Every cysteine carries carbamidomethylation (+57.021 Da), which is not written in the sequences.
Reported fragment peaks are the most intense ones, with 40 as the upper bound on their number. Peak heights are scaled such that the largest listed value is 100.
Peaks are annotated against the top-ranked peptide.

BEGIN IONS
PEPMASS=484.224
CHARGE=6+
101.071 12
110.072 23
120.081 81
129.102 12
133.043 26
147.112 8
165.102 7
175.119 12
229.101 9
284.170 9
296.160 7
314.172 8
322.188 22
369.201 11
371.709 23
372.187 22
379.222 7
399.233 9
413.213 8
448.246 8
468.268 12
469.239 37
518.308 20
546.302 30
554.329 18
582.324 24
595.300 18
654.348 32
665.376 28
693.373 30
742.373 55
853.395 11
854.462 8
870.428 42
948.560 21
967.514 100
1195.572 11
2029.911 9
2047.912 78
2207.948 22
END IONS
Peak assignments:
147.112  y1 +K
284.170  y2 +H
413.213  y3 +E
1195.572  y9
2047.912  y16
2207.948  y17 +C
399.233  b3 +LRE
546.302  b4 +F
693.373  b5 +F
853.395  b6 +C
129.102  y1-H2O
2029.911  y16-H2O
518.308  a4
665.376  a5
110.072  imm. H
120.081  imm. F
133.043  imm. C(cam)
Putative peptide: LREFFCPEHSECICHICLVEHK
Confidence in the match: 90%
Other possibilities: none found
Elemental formula: C125H190N36O36S4
Theoretical neutral mass: 2899.3026 Da
Explained intensity: 45%
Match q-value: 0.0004
Protein: E3 ubiquitin/ISG15 ligase TRIM25 (TRIM25, Q14258)
Precursor neutral mass: 2899.300 Da
Order not fixed by the main ion series: L1-E3, P7-I13, C14-V19

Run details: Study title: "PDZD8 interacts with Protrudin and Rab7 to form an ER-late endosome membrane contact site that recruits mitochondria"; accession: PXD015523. The biological material was derived from Homo sapiens. Experimental condition: strain: HCT116; material: cells; treatment: DSP crosslinking; extract: immunoprecipitation, on-bead tryptic digest. The enzyme used for digestion was trypsin. Instrument | Q Exactive Plus. Fragments with a clear isotope pattern were recalculated as singly charged ions.